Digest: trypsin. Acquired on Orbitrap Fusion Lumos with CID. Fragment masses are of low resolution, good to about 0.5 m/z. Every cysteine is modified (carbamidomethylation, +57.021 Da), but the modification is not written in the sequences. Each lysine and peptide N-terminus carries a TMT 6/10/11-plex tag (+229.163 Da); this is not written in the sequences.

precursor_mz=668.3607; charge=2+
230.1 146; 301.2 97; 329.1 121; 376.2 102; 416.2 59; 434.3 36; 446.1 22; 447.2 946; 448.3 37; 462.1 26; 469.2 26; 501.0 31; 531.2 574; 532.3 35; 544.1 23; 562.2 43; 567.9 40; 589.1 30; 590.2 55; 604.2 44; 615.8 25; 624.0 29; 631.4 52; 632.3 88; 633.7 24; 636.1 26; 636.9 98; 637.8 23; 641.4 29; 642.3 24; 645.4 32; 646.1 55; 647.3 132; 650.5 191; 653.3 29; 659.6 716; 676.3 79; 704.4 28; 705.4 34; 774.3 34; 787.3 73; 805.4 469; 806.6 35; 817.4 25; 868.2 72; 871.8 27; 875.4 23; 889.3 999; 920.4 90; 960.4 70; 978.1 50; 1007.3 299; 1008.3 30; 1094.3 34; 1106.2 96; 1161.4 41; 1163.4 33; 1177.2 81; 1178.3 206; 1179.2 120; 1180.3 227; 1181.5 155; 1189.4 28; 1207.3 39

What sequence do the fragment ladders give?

Precursor m/z 668.3607, charge 2+, neutral mass 1334.707 Da.

Stepping through the y ions from the C-terminus, beginning from water plus a proton (19.018):
y1 376.2: +357.2 = K(+229.16)
y2 447.2: +71.0 = A
y3 562.2: +115.0 = D
y4 676.3: +114.1 = N
y5 805.4: +129.1 = E
y6 920.4: +115.0 = D
y7 1007.3: +86.9 = S
Interval from the last y ion to the full peptide (MH+): 328.4 = V with the terminal +229.16

From the N-terminus, the b series, with one proton (1.007) as its origin:
b1 329.1: +328.1 = V with the terminal +229.16
b2 416.2: +87.1 = S
b3 531.2: +115.0 = D
b5 774.3: +243.1 = a gap, perhaps D + Q, or E + N, or G + W, or R + S
b6 889.3: +115.0 = D
b7 960.4: +71.1 = A
(MH+ - H2O) less the final b ion: 357.3 = K(+229.16)

Spectrum assigned to VSDENDAK (calc. 1334.708 Da).

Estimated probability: 99%
Ion assignments:
889.3	b6
447.2	y2
659.6	precursor-H2O^2+
531.2	b3
805.4	y5
1007.3	y7
329.1	b1
376.2	y1
301.2	a1
920.4	y6
632.3	a4
676.3	y4
787.3	y5-H2O
960.4	b7
416.2	b2
562.2	y3
448.3	y2 M+1
532.3	b3 M+1
774.3	b5
1008.3	y7 M+1